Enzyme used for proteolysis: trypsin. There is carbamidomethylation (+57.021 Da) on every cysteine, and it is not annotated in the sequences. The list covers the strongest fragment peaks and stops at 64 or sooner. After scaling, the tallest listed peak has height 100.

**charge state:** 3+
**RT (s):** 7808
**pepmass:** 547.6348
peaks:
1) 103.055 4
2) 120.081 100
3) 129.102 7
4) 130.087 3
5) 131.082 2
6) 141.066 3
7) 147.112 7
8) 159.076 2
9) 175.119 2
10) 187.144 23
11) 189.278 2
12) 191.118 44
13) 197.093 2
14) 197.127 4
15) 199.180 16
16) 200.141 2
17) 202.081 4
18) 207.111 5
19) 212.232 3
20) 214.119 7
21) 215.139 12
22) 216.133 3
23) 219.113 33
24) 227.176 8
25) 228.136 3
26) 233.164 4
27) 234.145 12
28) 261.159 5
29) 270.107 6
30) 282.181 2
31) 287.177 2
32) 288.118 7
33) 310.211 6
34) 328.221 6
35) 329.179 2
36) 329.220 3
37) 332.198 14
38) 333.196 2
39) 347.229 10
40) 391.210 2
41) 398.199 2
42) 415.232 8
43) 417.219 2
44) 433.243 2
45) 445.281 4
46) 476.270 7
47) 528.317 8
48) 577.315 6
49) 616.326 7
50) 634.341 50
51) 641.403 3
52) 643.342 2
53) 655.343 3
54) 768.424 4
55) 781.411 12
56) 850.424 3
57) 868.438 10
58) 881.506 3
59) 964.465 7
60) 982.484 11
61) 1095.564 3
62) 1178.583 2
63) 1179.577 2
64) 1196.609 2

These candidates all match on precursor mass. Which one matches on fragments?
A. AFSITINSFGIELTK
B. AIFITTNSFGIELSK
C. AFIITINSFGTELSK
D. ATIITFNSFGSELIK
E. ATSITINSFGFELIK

Option: C; peptide: AFIITINSFGTELSK.

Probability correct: 99%
Matched peaks:
imm(F) 120.081
y6 634.341
a2 191.118
b2 219.113
int IT-CO 187.144
int II-CO 199.180
b3 332.198
int IT 215.139
y2 234.145
y7 781.411
y9 982.484
y3 347.229
y8 868.438
b5-H2O 528.317
int II 227.176
y1 147.112
y9-H2O 964.465
int GTE 288.118
y4 476.270
y6-H2O 616.326
y1-H2O 129.102
y5 577.315
int GTE-H2O 270.107
int IIT-H2O 310.211
int IIT 328.221
int FI 261.159
int IT-H2O 197.127
int FI-CO 233.164
b4 445.281
int NS 202.081
b6-H2O 641.403
y3-H2O 329.220
y2-H2O 216.133
y1-NH3 130.087
y12(2+) 655.343
int IN 228.136
int GT-H2O 141.066
y10 1095.564
y8-H2O 850.424
y11-NH3 1179.577
y11 1196.609
y11-H2O 1178.583
y7(2+) 391.210
int GT 159.076
int IN-CO 200.141
int GT-CO 131.082